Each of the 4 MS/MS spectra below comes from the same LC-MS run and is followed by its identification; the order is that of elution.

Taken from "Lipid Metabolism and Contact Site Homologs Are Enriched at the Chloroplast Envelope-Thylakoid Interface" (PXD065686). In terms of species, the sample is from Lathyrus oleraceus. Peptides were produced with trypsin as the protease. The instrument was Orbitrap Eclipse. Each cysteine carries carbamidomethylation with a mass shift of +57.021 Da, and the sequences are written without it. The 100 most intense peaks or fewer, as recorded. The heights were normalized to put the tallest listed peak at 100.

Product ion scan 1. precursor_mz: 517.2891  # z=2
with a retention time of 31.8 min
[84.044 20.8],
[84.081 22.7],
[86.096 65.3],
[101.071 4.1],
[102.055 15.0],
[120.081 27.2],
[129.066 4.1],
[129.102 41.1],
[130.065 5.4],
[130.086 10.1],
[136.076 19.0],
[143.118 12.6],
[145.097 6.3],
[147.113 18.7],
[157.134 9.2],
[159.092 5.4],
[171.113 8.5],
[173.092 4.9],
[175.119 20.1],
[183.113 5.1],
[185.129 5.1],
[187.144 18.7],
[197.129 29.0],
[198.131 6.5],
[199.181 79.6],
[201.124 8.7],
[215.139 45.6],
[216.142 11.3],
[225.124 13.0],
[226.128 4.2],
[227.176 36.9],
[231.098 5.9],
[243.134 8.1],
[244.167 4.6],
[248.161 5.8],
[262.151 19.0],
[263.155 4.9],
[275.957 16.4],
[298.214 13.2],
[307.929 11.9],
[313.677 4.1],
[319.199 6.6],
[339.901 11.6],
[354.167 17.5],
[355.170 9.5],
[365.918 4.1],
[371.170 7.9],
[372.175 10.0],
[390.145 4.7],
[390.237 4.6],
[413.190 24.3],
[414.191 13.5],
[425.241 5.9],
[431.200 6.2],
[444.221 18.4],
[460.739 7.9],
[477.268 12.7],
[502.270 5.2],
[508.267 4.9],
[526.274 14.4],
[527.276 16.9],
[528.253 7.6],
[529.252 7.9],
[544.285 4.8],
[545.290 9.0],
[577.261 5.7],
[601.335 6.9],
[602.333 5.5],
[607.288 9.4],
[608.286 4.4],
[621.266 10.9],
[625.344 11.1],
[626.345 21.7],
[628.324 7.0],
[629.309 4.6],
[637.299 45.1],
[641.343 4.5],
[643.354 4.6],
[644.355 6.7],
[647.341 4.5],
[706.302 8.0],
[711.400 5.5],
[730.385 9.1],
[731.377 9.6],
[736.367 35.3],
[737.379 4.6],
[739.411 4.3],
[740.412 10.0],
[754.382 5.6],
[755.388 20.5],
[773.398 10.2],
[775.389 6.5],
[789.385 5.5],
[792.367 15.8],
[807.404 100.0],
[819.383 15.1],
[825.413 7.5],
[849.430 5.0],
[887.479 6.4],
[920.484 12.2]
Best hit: LLAVCSAATK, very strong, 99%
Elemental formula: C44H80N12O14S; Backbone bonds with an ion: 9 of 9; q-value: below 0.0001
Identified fragments: 147.113 y1, 248.161 y2, 319.199 y3, 390.237 y4, 477.268 y5, 637.299 y6, 736.367 y7, 807.404 y8, 920.484 y9, 227.176 b2, 298.214 b3, 129.102 y1-H2O, 130.086 y1-NH3, 199.181 a2, 390.145 int. CSAA, 84.081 immonium K-NH3, 86.096 immonium L/I

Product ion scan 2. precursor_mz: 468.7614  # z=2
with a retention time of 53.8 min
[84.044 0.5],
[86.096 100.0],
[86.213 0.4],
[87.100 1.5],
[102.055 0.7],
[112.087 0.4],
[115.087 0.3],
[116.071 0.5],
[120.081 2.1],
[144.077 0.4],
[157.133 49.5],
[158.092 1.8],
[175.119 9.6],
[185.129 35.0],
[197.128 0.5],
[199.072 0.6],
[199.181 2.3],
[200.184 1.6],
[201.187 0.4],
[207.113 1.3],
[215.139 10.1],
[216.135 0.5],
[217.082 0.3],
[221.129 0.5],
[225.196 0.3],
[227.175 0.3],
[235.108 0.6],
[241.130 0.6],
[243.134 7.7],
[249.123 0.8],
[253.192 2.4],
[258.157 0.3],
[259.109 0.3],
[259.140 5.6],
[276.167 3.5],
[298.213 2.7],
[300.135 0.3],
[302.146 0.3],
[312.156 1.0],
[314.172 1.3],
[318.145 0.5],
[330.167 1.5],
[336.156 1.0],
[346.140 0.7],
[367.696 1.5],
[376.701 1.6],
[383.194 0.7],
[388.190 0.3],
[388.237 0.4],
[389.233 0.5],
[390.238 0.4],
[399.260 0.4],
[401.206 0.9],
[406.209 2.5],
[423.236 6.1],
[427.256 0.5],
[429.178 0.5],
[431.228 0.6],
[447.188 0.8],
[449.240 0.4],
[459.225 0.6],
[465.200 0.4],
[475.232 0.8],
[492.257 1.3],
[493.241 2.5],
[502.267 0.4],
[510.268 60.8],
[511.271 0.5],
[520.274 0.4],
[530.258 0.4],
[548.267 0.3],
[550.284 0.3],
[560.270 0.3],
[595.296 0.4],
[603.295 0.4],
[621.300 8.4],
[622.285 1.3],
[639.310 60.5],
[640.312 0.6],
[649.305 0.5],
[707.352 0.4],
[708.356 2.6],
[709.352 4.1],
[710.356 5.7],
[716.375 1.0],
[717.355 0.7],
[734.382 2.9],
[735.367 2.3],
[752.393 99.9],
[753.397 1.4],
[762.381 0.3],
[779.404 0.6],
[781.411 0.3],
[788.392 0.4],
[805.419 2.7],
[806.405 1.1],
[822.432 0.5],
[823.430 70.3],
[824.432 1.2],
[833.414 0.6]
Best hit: IALESFTR, very strong, 99%
Elemental formula: C42H69N11O13; Backbone bonds with an ion: 7 of 7; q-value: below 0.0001
Identified fragments: 175.119 y1, 276.167 y2, 423.236 y3, 510.268 y4, 639.310 y5, 752.393 y6, 376.701 y6(2+), 823.430 y7, 185.129 b2, 298.213 b3, 427.256 b4, 158.092 y1-NH3, 258.157 y2-H2O, 259.140 y2-NH3, 406.209 y3-NH3, 492.257 y4-H2O, 493.241 y4-NH3, 621.300 y5-H2O, 622.285 y5-NH3, 734.382 y6-H2O, 735.367 y6-NH3, 367.696 y6-H2O(2+), 805.419 y7-H2O, 806.405 y7-NH3, 157.133 a2, 399.260 a4, 199.072 int. ES-H2O, 207.113 int. SF-CO, 215.139 int. LE-CO, 217.082 int. ES, 221.129 int. FT-CO, 235.108 int. SF, 243.134 int. LE, 249.123 int. FT, 312.156 int. LES-H2O, 314.172 int. ALE, 318.145 int. SFT-H2O, 330.167 int. LES, 336.156 int. SFT, 401.206 int. ALES, 465.200 int. ESFT, 84.044 immonium E-H2O, 86.096 immonium L/I, 102.055 immonium E, 112.087 immonium R-NH3, 120.081 immonium F, 87.100 immonium L/I+i, 511.271 y4+i, 640.312 y5+i, 753.397 y6+i, 824.432 y7+i

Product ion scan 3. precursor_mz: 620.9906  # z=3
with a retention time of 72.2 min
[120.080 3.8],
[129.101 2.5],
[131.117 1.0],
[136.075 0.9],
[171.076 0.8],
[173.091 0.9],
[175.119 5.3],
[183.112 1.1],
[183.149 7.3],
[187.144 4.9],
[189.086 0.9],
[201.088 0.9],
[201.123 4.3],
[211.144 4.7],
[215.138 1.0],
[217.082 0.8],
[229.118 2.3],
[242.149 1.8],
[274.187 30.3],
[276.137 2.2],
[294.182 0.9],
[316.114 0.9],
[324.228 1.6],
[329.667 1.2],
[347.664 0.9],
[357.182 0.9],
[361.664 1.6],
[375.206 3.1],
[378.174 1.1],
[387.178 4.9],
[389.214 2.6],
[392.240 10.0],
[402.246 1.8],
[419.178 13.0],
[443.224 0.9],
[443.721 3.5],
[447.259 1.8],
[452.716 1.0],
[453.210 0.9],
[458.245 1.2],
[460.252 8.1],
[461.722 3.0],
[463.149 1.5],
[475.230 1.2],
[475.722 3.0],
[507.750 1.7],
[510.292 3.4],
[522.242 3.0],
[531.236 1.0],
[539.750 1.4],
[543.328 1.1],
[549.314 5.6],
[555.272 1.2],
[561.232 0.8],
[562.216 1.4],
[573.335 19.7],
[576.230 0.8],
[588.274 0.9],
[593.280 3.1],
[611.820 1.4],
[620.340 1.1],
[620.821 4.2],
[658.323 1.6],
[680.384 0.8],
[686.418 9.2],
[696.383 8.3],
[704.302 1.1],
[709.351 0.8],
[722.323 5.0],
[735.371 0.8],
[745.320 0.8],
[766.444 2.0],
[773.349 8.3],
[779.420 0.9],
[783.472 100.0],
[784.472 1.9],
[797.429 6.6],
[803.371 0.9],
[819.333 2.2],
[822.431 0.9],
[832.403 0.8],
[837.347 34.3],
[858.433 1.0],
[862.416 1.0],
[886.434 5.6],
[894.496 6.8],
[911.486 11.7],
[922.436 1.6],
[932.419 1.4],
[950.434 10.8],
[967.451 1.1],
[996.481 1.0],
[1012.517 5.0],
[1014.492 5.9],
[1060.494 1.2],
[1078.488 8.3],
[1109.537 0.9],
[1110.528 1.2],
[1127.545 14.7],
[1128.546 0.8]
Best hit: M(+15.99)KVM(+15.99)AEDLQPLLADVR, very strong, 99%
Elemental formula: C79H137N21O26S2; Backbone bonds with an ion: 14 of 15; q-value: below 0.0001
Identified fragments: 175.119 y1, 274.187 y2, 389.214 y3, 460.252 y4, 573.335 y5, 686.418 y6, 783.472 y7, 392.240 y7(2+), 276.137 b2, 375.206 b3, 522.242 b4, 593.280 b5, 722.323 b6, 361.664 b6(2+), 837.347 b7, 419.178 b7(2+), 950.434 b8, 475.722 b8(2+), 1078.488 b9, 539.750 b9(2+), 588.274 b10(2+), 443.224 y4-NH3, 766.444 y7-NH3, 894.496 y8-NH3, 735.371 y13-NH3(2+), 458.245 b4-CH4SO, 658.323 b6-CH4SO, 773.349 b7-CH4SO, 819.333 b7-H2O, 886.434 b8-CH4SO, 932.419 b8-H2O, 1014.492 b9-CH4SO, 531.236 b9-NH3(2+), 922.436 a8, 173.091 int. AE-CO, 183.149 int. PL-CO, 201.088 int. AE, 201.123 int. DL-CO, 211.144 int. PL, 229.118 int. DL, 242.149 int. LQ, 316.114 int. AED, 324.228 int. PLL, 463.149 int. M(+15.99)AED, 510.292 int. PLLAD, 784.472 y7+i

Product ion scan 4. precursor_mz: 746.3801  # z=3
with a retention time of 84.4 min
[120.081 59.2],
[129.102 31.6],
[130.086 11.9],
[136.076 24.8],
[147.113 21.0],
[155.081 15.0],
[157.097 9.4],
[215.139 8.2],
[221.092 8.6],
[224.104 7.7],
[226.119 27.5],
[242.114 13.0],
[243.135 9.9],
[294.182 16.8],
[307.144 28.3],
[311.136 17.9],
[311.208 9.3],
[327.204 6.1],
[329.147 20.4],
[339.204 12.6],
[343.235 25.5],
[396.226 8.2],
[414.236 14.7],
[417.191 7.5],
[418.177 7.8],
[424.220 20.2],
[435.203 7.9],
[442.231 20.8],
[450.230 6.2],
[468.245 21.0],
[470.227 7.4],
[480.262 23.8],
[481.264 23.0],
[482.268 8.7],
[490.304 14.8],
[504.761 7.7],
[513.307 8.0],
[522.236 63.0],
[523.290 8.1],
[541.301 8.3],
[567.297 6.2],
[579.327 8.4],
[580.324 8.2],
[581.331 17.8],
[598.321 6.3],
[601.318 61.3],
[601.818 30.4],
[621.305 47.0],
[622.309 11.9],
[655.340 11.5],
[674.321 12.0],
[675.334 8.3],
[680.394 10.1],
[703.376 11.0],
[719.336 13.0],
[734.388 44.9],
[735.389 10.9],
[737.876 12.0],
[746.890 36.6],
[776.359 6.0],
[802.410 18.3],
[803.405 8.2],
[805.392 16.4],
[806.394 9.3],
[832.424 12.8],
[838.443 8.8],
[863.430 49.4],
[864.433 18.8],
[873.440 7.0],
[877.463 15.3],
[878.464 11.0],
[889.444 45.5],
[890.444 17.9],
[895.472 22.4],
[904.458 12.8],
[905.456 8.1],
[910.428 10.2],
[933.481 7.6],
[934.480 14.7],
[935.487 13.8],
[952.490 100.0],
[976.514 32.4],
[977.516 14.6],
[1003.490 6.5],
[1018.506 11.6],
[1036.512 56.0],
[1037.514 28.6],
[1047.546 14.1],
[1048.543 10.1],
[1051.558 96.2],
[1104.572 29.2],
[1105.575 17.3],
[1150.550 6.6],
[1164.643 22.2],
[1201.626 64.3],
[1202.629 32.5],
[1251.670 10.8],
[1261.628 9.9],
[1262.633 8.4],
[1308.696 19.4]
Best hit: YAKPDSGIGFPGALELVSQCK, very strong, 99%
Elemental formula: C100H157N25O31S; Backbone bonds with an ion: 14 of 20; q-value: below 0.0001
Identified fragments: 147.113 y1, 307.144 y2, 435.203 y3, 522.236 y4, 621.305 y5, 734.388 y6, 863.430 y7, 976.514 y8, 1047.546 y9, 1104.572 y10, 1201.626 y11, 601.318 y11(2+), 719.336 b7, 832.424 b8, 889.444 b9, 1036.512 b10, 1261.628 b13, 129.102 y1-H2O, 130.086 y1-NH3, 417.191 y3-H2O, 418.177 y3-NH3, 1018.506 b10-H2O, 155.081 int. PG, 215.139 int. LE-CO, 226.119 int. PGA, 243.135 int. LE, 339.204 int. PGAL, 468.245 int. PGALE, 470.227 int. PDSGI, 581.331 int. PGALEL, 120.081 immonium F, 136.076 immonium Y, 601.818 y11(2+)+i, 622.309 y5+i, 735.389 y6+i, 864.433 y7+i, 890.444 b9+i, 977.516 y8+i, 1037.514 b10+i, 1048.543 y9+i, 1105.575 y10+i, 1202.629 y11+i, 1262.633 b13+i